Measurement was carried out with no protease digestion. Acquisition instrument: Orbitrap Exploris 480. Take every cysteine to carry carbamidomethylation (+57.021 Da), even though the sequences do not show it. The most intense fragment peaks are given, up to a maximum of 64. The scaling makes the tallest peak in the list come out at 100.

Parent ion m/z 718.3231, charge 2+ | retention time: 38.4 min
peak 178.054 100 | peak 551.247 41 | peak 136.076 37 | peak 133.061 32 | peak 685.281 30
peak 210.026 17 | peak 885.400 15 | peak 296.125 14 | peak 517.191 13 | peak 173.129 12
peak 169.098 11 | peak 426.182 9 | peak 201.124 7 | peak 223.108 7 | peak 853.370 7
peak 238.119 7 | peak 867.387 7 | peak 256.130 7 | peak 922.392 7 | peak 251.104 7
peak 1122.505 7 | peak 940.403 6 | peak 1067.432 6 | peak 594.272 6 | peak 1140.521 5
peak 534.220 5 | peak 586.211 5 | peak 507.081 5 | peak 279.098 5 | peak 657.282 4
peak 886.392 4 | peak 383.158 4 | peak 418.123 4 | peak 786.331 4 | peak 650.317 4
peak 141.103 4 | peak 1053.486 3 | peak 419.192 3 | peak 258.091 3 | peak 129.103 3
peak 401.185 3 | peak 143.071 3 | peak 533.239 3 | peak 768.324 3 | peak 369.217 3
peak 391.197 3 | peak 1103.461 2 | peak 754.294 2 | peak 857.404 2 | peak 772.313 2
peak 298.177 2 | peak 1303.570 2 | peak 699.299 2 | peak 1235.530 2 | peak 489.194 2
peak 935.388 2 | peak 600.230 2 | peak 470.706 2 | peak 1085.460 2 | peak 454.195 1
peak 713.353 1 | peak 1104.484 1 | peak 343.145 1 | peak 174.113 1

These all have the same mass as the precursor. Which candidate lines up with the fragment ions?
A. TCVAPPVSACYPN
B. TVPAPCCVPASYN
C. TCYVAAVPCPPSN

B, which is TVPAPCCVPASYN.

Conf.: secure
What each peak is:
y1+ 133.061
immonium Y 136.076
int(PA-CO) 141.103
int(PA) 169.098
a2+ 173.129
b2+ 201.124
int(SY-CO) 223.108
int(PAS-H2O) 238.119
int(SY) 251.104
int(PAS) 256.130
int(PC) 258.091
y2-NH3+ 279.098
y2+ 296.125
b3+ 298.177
b4+ 369.217
y3+ 383.158
int(PCC) 418.123
int(PASY) 419.192
int(PAPC) 426.182
y4+ 454.195
int(PCCV) 517.191
y5-H2O+ 533.239
y5-NH3+ 534.220
y5+ 551.247
int(PAPCC) 586.211
y6+ 650.317
int(PAPCCV) 685.281
b7-H2O+ 768.324
b7+ 786.331
a8+ 857.404
b8-H2O+ 867.387
b8+ 885.400
b10+ 1053.486
y9+ 1067.432
b11-H2O+ 1122.505
b11+ 1140.521
y11+ 1235.530